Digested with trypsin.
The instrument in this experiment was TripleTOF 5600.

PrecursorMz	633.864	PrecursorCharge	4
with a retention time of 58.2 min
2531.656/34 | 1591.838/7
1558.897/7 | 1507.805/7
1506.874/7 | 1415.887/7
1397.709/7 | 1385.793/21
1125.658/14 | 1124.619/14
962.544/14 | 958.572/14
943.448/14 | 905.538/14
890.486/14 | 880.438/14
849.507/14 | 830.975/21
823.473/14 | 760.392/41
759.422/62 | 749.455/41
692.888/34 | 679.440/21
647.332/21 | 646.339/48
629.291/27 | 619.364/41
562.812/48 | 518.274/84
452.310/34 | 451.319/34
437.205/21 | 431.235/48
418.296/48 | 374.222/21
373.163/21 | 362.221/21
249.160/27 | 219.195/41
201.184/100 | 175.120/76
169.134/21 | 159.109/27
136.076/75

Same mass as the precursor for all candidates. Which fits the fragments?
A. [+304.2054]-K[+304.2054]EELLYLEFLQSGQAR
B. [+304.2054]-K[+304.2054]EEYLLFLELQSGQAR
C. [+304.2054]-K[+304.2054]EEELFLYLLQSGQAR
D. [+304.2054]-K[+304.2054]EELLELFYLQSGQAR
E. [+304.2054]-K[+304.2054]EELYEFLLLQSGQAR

Answer: C ([+304.2054]-K[+304.2054]EEELFLYLLQSGQAR).

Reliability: 0.99
Annotated peaks:
| m/z | ion |
|---|---|
| 175.12 | y1 |
| 374.22 | y3 |
| 431.24 | y4 |
| 518.27 | y5 |
| 646.34 | y6 |
| 759.42 | y7 |
| 1124.62 | b4 |
| 619.36 | b5²⁺ |
| 692.89 | b6²⁺ |
| 749.46 | b7²⁺ |
| 830.98 | b8²⁺ |
| 629.29 | y6-NH3 |
| 136.08 | immonium Y |